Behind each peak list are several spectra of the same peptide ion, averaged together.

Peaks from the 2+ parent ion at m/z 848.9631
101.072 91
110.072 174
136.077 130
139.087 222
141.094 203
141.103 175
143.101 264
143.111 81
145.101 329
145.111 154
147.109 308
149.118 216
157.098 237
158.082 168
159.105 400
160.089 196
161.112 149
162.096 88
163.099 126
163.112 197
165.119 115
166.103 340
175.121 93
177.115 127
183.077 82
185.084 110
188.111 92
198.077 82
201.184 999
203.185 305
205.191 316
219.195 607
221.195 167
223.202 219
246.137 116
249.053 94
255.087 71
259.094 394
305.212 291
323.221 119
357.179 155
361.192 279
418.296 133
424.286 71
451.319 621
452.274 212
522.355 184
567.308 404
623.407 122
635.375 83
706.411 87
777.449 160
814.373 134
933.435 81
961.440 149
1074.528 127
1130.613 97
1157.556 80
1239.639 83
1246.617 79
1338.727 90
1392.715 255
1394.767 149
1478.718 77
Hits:
1. (+304.21)-FDSC(+57.02)FLTAK(+304.21) | 99%
Mods: an iTRAQ 8-plex tag on the N-terminus, carbamidomethylation on C4 and an iTRAQ 8-plex tag on K9 | Elemental formula: C63[13C]14H121N17[15N]2O21S | Theoretical neutral mass: 1695.9116 Da | Matched intensity: 21% | Protein match: Uncharacterized oxidoreductase YhhX (yhhX, P46853) | Location: 127-135 | Taxon: Escherichia coli | Order not fixed by the main ion series: S3-C4
Peak annotations: 305.212 cleaved tag | 424.286 a1 | 451.319 y1 | 452.274 b1 | 522.355 y2 | 567.308 b2 | 623.407 y3 | 814.373 b4 | 933.435 a5 | 961.440 b5 | 1074.528 b6 | 1130.613 y7 | 1157.556 b7-H2O | 1246.617 b8

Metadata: Origin (species): Escherichia coli. Fragmentation = HCD.